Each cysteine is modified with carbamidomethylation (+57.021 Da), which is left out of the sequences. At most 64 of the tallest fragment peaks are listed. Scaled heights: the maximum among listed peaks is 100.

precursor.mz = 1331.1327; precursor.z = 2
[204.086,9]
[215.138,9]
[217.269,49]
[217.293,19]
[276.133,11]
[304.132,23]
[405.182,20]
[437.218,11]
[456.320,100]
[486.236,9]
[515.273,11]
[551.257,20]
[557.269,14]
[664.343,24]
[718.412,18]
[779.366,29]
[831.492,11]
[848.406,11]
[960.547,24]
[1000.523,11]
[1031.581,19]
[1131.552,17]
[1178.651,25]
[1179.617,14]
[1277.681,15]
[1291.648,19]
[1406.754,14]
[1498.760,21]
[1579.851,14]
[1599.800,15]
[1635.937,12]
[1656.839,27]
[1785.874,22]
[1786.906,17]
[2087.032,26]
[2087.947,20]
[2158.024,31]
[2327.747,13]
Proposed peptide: TVGM(+15.99)VAGDEESYEVFAEIFDPVIK
Confidence: 0.90
PTMs: oxidation on M4 | Bonds covered: 11 of 23 | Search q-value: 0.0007
Fragment annotation: 456.32: y4; 718.41: y6 +FD; 831.49: y7 +I; 960.55: y8 +E; 1031.58: y9 +A; 1178.65: y10 +F; 1406.75: y12 +EV; 1656.84: y14 +SY; 1785.87: y15 +E; 2158.02: y19; 405.18: b4; 486.24: b5-H2O; 557.27: b6-H2O; 304.13: int(VGM(+15.99))

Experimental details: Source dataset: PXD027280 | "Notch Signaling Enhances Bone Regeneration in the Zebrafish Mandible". The sample was taken from Danio rerio. Homogenized mandible tissue protein (200 µg) digested by FASP with LysC and trypsin, C18 desalted; nanoUPLC 180 min reversed-phase gradient on Q Exactive HF, positive ESI, Top15 data-dependent HCD. Experimental condition: material: regenerating mandible tissue. Digestion enzyme: trypsin. Instrument used: Q Exactive HF. Peaks come from MaxQuant's processed lists, in which most multiply charged fragments are given as 1+.